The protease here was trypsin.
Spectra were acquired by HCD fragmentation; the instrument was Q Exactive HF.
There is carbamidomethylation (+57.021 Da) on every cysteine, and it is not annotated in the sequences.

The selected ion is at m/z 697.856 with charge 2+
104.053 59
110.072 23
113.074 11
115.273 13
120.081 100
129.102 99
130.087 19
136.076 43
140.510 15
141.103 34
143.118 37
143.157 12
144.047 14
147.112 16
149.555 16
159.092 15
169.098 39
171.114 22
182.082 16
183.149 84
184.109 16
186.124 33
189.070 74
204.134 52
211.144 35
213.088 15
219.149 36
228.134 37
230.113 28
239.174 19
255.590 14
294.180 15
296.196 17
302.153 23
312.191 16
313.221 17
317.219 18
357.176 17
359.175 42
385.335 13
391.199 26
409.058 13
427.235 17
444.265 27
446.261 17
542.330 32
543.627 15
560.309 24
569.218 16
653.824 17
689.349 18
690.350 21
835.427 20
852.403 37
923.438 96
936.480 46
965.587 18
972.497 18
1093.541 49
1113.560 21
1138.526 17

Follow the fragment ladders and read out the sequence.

For precursor m/z 697.856 and charge 2+: neutral mass 1393.697 Da.

y-ion ladder, read starting at the C-terminus, from H2O plus a proton (19.018):
y1 147.112: +128.094 = K
y2 204.134: +57.022 = G
y3 317.219: +113.085 = L/I
y4 446.261: +129.042 = E
y5 560.309: +114.048 = N
y6 689.349: +129.040 = E
y7 852.403: +163.054 = Y
y8 923.438: +71.035 = A
y10 1093.541: +170.103 = possibly A + V, or G + L/I
Last y ion to MH+: 301.16 = residues not identified by this step

The b series goes from the N-terminus, and its starting value is a proton (1.007):
b2 189.070: +188.063 = possibly G + M, or S + T
b3 302.153: +113.083 = L/I
b4 359.175: +57.022 = G

b 359.175 plus y 923.438 differs from the neutral mass plus two protons by 113.10 = L/I

The steps fix [gap 188.063]LGLAYENELGK, where a mass stands for residues that they leave open. I and L are not distinguished.

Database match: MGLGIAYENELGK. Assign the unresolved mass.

MG accounts for the 188.063 gap (calc. 188.062).
Its calculated mass is 1393.691 Da, and the precursor gives 1393.697.

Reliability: confident, 99%
Matched peaks: 147.11 = y1; 204.13 = y2; 317.22 = y3; 446.26 = y4; 560.31 = y5; 689.35 = y6; 852.40 = y7; 923.44 = y8; 1093.54 = y10; 189.07 = b2; 302.15 = b3; 359.18 = b4; 129.10 = y1-18; 130.09 = y1-17; 186.12 = y2-18; 228.13 = internal-GLG; 357.18 = internal-NEL; 104.05 = immonium M; 136.08 = immonium Y